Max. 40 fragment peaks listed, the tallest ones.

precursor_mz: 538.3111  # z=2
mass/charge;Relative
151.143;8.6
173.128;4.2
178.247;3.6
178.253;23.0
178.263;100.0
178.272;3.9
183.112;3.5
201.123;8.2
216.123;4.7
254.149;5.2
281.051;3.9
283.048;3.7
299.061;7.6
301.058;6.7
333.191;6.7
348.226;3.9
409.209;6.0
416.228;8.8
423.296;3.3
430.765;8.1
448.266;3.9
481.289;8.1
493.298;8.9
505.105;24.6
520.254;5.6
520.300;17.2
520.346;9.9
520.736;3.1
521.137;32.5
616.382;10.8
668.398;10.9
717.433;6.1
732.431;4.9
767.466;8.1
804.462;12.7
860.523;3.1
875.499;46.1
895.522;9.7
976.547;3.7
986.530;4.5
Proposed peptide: VTASTGLLWK, high
Modifications: none
Formula: C50H82N12O14
Calculated monoisotopic mass: 1074.6073 Da
Mass error: +0.3 ppm
Share of listed intensity explained: 23%
Cleavages seen: 6 of 9
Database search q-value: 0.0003
From protein: Calcium uptake protein 1, mitochondrial (MICU1, Q9BPX6)
Protein positions: 44-53
Taxon: Homo sapiens
Neutral mass: 1074.608 Da
Assigned peaks: 875.499: y8 | 804.462: y7 | 616.382: y5 | 201.123: b2 | 333.191: y2 | 717.433: y6 | 254.149: b3-H2O | 173.128: a2 | 976.547: y9 | 183.112: b2-H2O
Likely co-fragmented peptide: DTKPLIVQY, charge 2, m/z 538.80; its peaks: 409.209: y3 | 668.398: b6 | 732.431: y6 | 767.466: b7 | 860.523: y7 | 895.522: b8

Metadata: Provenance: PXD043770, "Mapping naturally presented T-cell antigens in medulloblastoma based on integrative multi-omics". This one is from Homo sapiens. Experimental condition: material: brain tumor tissue; clinical group: medulloblastoma; extract: HLA class I immunoprecipitation (W6/32). Digestion: none; peptides measured without protease treatment. Acquisition: CID on Orbitrap Fusion Lumos.